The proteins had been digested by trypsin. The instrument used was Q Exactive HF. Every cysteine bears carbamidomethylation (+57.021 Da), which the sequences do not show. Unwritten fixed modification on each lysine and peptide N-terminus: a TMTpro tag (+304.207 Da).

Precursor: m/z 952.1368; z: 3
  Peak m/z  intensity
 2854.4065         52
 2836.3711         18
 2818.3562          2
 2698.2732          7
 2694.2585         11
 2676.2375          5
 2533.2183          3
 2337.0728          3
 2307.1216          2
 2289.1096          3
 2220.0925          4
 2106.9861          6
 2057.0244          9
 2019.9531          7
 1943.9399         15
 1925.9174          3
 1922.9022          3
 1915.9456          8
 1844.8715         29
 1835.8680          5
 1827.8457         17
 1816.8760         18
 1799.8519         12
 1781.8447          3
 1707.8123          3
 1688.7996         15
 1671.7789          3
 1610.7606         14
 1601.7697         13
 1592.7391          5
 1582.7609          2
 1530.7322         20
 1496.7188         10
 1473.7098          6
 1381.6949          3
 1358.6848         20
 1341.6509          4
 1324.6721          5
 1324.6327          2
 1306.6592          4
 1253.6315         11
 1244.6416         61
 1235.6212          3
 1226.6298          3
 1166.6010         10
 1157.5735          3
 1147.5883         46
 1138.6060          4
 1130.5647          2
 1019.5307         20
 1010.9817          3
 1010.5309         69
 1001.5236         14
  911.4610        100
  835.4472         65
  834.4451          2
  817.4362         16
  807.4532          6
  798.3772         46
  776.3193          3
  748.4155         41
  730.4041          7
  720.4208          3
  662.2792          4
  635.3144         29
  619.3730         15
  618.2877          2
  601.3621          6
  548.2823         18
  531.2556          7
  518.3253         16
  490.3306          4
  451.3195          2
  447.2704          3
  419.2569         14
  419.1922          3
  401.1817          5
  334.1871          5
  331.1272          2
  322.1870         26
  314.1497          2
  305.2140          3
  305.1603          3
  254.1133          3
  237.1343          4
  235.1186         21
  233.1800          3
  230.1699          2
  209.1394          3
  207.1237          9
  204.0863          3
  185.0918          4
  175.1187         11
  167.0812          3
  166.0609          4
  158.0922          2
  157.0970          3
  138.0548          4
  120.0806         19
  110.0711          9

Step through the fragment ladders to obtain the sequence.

A precursor at m/z 952.1368 with charge 3+ means a neutral mass of 2853.389 Da.

We read the y series from the C-terminus, starting from water plus a proton (19.018):
y1 175.1187: +156.1009 = R
y2 322.1870: +147.0683 = F
y4 548.2823: +226.0953 = a gap consistent with E + P
y5 635.3144: +87.0321 = S
y6 798.3772: +163.0628 = Y
y7 911.4610: +113.0838 = L/I
y8 1010.5309: +99.0699 = V
y9 1147.5883: +137.0574 = H
y10 1244.6416: +97.0533 = P
y11 1358.6848: +114.0432 = N
y12 1473.7098: +115.0250 = D
y13 1530.7322: +57.0224 = G
y14 1601.7697: +71.0375 = A
y15 1688.7996: +87.0299 = S
y16 1835.8680: +147.0684 = F
y17 1922.9022: +87.0342 = S
y18 2019.9531: +97.0509 = P
y19 2106.9861: +87.0330 = S
y21 2337.0728: +230.0867 = a gap consistent with E + T
From the last y ion up to MH+: 517.32 = a gap consistent with G + R, or N + V, after taking off the terminal +304.21

b series, N-terminal residue first, counted from a proton (1.007):
b1 419.2569: +418.2496 = N with the terminal +304.21
b2 518.3253: +99.0684 = V
b3 619.3730: +101.0477 = T
b4 748.4155: +129.0425 = E
b5 835.4472: +87.0317 = S
b7 1019.5307: +184.0835 = a gap consistent with P + S
b8 1166.6010: +147.0703 = F
b9 1253.6315: +87.0305 = S
b10 1324.6721: +71.0406 = A
b11 1381.6949: +57.0228 = G
b12 1496.7188: +115.0239 = D
b13 1610.7606: +114.0418 = N
b14 1707.8123: +97.0517 = P
b15 1844.8715: +137.0592 = H
b16 1943.9399: +99.0684 = V
b17 2057.0244: +113.0845 = L/I
b18 2220.0925: +163.0681 = Y
b19 2307.1216: +87.0291 = S
b21 2533.2183: +226.0967 = a gap consistent with E + P
From the last b ion to the whole peptide (MH+ - H2O): 303.17 = a gap consistent with F + R

What the steps support is NVTESPSFSAGDNPHVLYS[226.0967]FR; they leave the rest open. I and L are not distinguished.

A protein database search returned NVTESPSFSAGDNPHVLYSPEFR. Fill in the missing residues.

226.0967: PE, 226.095 by calculation
Its calculated mass is 2853.389 Da, and the precursor gives 2853.389.

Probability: 99%
Annotated peaks: 110.07 = immonium H, 120.08 = immonium F, 157.10 = internal-SP-CO, 158.09 = y1-NH3, 167.08 = internal-SP-H2O, 175.12 = y1, 185.09 = internal-SP, 207.12 = internal-PH-CO, 209.14 = internal-HV-CO, 235.12 = internal-PH, 237.13 = internal-HV, 305.16 = y2-NH3, 305.21 = tag ion, 322.19 = y2, 331.13 = internal-SAGD, 334.19 = internal-PHV, 419.19 = internal-SPSF, 419.26 = b1, 447.27 = internal-PHVL, 490.33 = a2, 518.33 = b2, 531.26 = y4-NH3, 548.28 = y4, 601.36 = b3-H2O, 618.29 = y5-NH3, 619.37 = b3, 635.31 = y5, 720.42 = a4, 730.40 = b4-H2O, 748.42 = b4, 798.38 = y6, 807.45 = a5, 817.44 = b5-H2O, 835.45 = b5, 911.46 = y7, 1001.52 = b7-H2O, 1010.53 = y8, 1019.53 = b7, 1130.56 = y9-NH3, 1138.61 = a8, 1147.59 = y9, 1166.60 = b8, 1226.63 = y10-H2O, 1235.62 = b9-H2O, 1244.64 = y10, 1253.63 = b9, 1306.66 = b10-H2O, 1324.67 = b10, 1341.65 = y11-NH3, 1358.68 = y11, 1381.69 = b11, 1473.71 = y12, 1496.72 = b12, 1530.73 = y13, 1582.76 = a13, 1592.74 = b13-H2O, 1601.77 = y14, 1610.76 = b13, 1671.78 = y15-NH3, 1688.80 = y15, 1707.81 = b14, 1816.88 = a15, 1827.85 = b15-NH3, 1835.87 = y16, 1844.87 = b15, 1915.95 = a16, 1922.90 = y17, 1925.92 = b16-H2O, 1943.94 = b16, 2019.95 = y18, 2057.02 = b17, 2106.99 = y19, 2220.09 = b18, 2289.11 = b19-H2O, 2307.12 = b19, 2337.07 = y21, 2533.22 = b21, 2854.41 = precursor